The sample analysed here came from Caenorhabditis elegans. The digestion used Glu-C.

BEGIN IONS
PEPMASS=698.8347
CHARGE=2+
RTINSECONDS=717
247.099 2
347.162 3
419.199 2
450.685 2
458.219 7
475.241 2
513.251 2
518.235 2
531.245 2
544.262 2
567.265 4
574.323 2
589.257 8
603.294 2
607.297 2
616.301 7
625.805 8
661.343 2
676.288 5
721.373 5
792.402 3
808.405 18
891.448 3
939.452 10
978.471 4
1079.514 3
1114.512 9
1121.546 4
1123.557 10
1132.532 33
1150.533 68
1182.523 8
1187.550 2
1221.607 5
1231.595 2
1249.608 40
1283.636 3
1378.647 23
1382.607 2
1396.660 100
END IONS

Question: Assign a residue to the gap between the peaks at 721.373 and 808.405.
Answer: The separation is 87.032, consistent with serine (S) at residue mass 87.032.

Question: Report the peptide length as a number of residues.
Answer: A total of 13 residues.

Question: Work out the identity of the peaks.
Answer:
721.373,y7
808.405,y8
939.452,y9
1182.523,y11
458.219,b4
589.257,b5
676.288,b6
978.471,b9
1079.514,b10
1150.533,b11
1249.608,b12
531.245,b10-H2O(2+)
1132.532,b11-H2O
567.265,b11-NH3(2+)
1231.595,b12-H2O
616.301,b12-H2O(2+)
1221.607,a12
1396.660,precursor

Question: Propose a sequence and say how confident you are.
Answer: LTDQMSKSSTAVE
Probability correct: 0.99

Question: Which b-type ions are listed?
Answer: b4, b5, b6, b9, b10, b11 and b12.

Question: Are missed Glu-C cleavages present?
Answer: Missed sites: 0.

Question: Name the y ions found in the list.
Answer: y7, y8, y9 and y11.

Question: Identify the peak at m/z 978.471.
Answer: The peak at m/z 978.471 comes from b9, that is, the first 9 residues (LTDQMSKSS), charge 1+.